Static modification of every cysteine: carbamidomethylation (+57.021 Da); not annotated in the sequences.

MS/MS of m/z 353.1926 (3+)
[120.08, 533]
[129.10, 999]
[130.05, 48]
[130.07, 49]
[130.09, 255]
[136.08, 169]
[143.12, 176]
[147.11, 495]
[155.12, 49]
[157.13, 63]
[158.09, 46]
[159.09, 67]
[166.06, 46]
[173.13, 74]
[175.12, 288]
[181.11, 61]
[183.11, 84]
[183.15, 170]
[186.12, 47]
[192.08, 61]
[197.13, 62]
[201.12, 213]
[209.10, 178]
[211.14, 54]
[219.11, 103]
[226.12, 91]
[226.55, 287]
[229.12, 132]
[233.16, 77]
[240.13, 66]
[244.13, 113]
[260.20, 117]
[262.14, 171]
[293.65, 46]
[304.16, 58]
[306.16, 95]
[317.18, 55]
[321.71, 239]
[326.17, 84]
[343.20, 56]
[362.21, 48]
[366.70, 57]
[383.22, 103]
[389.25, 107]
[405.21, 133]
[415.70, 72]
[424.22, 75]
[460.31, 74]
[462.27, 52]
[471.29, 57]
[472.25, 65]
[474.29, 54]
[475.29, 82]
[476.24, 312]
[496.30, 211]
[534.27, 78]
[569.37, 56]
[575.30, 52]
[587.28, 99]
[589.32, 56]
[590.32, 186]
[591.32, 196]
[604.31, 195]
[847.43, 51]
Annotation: 476.24: y4, 175.12: y1, 604.31: y5, 183.15: a2, 405.21: y3, 587.28: y5-NH3, 326.17: b3, 424.22: y7++, 415.70: y7-NH3++, 472.25: y8-NH3++, 304.16: y2, 366.70: y6++, 211.14: b2, 847.43: y7, 158.09: y1-NH3, 293.65: y5-H2O++
Proposed peptide: PLDKQATER (99%)
Molecular formula: C44H76N14O16; Calculated monoisotopic mass: 1056.5564 Da; Precursor mass error: -0.4 ppm; Cleavages seen: 7 of 8; Protein: Phosphoglycerate dehydrogenase-like oxidoreductase (Ferpe_0341, H9UAD9); Residues: 8-16; Measured neutral mass: 1056.556 Da; Cleavage: one end was not made by the enzyme; Order not fixed by the main ion series: P1-L2

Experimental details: Species sampled: Fervidobacterium pennivorans DSM 9078. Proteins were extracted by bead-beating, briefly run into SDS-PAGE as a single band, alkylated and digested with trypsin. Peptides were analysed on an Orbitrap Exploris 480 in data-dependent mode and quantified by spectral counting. Recorded for this sample: strain: DSM 9078; genome: CP003260. The peptides come from proteins digested with trypsin. Instrument: Orbitrap Exploris 480.